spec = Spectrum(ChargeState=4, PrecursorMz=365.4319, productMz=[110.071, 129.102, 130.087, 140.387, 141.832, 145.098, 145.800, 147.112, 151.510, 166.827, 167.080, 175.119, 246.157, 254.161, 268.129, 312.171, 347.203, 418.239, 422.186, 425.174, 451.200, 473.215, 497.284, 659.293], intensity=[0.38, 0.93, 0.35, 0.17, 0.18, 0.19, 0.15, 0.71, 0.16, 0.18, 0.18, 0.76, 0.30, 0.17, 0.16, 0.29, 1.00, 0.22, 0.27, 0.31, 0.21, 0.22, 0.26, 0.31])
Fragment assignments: y3+ at 347.203 | y1+ at 175.119 | imm. H at 110.071 | b4+ at 425.174 | b6+ at 659.293 | y2+ at 246.157 | b8++ at 422.186 | y5-H2O+ at 497.284 | y4+ at 418.239 | a2+ at 145.098
Proposed peptide: ATDHPHPSTPATAR (confidence 99%)
PTMs: none
Mass error: -1.8 ppm
Intensity explained: 50%
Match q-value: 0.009
Protein: Citron Rho-interacting kinase (Cit, P49025)
Protein positions: 1324-1337
Organism: Mus musculus
Neutral mass: 1457.698 Da
Residues the ladder does not order: A1-H4, P5-H6, P7-S8, T9-P10

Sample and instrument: The sample is from Mus musculus. Conditions of this sample: material: brain. The protease used was trypsin. Run on Q Exactive.